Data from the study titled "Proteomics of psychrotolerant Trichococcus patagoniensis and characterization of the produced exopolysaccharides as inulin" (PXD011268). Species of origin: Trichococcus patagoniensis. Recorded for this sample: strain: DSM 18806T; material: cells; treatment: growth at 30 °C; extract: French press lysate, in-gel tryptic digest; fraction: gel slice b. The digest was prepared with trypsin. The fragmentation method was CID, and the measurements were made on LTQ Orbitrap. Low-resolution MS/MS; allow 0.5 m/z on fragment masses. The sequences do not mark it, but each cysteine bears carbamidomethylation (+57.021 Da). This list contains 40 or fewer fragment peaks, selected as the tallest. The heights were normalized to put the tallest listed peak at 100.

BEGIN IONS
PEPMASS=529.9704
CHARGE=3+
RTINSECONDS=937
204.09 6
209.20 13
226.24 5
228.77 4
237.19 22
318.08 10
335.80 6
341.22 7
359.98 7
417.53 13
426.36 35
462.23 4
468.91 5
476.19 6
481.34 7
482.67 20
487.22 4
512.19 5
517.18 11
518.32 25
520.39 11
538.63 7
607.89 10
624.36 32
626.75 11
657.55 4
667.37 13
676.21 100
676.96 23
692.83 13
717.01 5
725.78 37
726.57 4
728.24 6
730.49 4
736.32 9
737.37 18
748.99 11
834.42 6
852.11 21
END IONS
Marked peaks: 204.09 = y2 +GK, 341.22 = y3 +H, 737.37 = y7, 626.75 = y12++, 676.21 = y13++ +V, 725.78 = y14++ +V, 237.19 = b2 +HV, 736.32 = b7, 426.36 = b8++ +D, 482.67 = b9++ +L, 692.83 = b13++, 667.37 = y13-H2O++, 717.01 = y14-H2O++, 318.08 = b3-H2O, 476.19 = b5-H2O, 209.20 = a2, 624.36 = y6 or b12++
Top hit: HVVSANKDLVALHGK (near certain, 99%)
Modifications: none
Chemical formula: C70H118N22O20
Precursor mass error: +0.1 ppm
Explained intensity: 63%
Protein: Homoserine dehydrogenase (C8U37_10196, A0A2T5IR10)
Residues: 100-114
Species: Trichococcus patagoniensis
Neutral mass: 1586.889 Da
Residues the ladder does not order: S4-K7, V10-L12, G14-K15